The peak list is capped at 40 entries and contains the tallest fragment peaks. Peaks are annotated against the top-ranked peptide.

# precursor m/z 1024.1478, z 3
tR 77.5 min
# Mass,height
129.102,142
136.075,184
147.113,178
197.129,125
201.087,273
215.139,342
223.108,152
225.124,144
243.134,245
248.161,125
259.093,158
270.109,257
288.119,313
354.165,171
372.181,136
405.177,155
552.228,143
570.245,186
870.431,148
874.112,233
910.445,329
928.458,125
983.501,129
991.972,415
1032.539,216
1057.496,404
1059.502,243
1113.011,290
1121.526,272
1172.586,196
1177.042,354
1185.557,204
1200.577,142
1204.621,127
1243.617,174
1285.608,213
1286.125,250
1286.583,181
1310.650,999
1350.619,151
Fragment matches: [(991.972, "y16(2+)"), (1057.496, "y17(2+)"), (1177.042, "y19-NH3(2+)"), (215.139, "a2"), (910.445, "y15(2+)"), (1113.011, "y18-NH3(2+)"), (1121.526, "y18(2+)"), (243.134, "b2"), (1032.539, "y8"), (1285.608, "y21(2+)"), (1185.557, "y19(2+)"), (570.245, "b5-H2O"), (136.075, "imm(Y)"), (147.113, "y1"), (354.165, "b3-H2O"), (259.093, "EE internal"), (225.124, "b2-H2O"), (129.102, "y1-H2O"), (372.181, "b3"), (248.161, "y2")]
Assignment: ELEESLQQMYSTNEEQVHEIEYLTK (confidence 90%)
Modified residues: none | Elemental formula: C132H204N32O50S | Backbone bonds with an ion: 11 of 24 | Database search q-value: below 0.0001 | Precursor neutral mass: 3069.422 Da | Stretches of unproven order: E1-L2, S5-L6, S11-V17, H18-L23

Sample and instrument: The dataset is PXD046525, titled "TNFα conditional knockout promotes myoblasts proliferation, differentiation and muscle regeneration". The sample is from Mus musculus. The study asks how loss of TNFα in muscle affects myoblast differentiation and which proteins in the TNFα pathway change. Primary myoblasts from floxed control and TNFα conditional knockout mice were differentiated for 2 days, and their nuclear and cytoplasmic proteins were profiled separately. Proteins were cut into peptides with trypsin. Instrument = Orbitrap Exploris 480; fragmentation = HCD.